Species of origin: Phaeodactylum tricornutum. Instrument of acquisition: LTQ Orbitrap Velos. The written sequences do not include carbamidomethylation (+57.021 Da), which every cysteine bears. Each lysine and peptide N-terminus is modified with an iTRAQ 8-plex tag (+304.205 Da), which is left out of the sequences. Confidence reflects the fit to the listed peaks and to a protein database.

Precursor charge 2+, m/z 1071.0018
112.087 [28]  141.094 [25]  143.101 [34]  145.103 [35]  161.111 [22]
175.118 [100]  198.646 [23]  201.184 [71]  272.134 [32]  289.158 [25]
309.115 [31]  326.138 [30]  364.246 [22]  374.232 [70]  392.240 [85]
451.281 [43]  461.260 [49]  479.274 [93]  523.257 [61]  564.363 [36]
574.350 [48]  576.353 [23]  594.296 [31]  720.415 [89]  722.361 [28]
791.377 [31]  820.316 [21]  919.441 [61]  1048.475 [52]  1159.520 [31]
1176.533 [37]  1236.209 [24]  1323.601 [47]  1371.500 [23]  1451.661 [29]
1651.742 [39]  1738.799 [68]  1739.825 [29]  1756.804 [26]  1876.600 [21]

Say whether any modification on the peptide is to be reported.
Yes - phosphorylation on S9.

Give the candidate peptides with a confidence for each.
SSLQFQEQS(ph)QASFNR (prob. 99%)

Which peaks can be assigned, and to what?
175.118 -> y1 +R; 289.158 -> y2 +N; 523.257 -> y4 +SF; 594.296 -> y5 +A; 722.361 -> y6 +Q; 392.240 -> b1 +S; 479.274 -> b2 +S; 720.415 -> b4 +LQ; 272.134 -> y2-NH3; 791.377 -> y7-H3PO4; 919.441 -> y8-H3PO4; 1048.475 -> y9-H3PO4; 1176.533 -> y10-H3PO4; 1323.601 -> y11-H3PO4; 1451.661 -> y12-H3PO4; 461.260 -> b2-H2O; 574.350 -> b3-H2O; 364.246 -> a1; 451.281 -> a2; 564.363 -> a3; 112.087 -> Imm-R-NH3

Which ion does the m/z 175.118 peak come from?
m/z 175.118 is identified as y1, representing the last residue (R), charge 1+.

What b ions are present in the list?
b1, b2 and b4.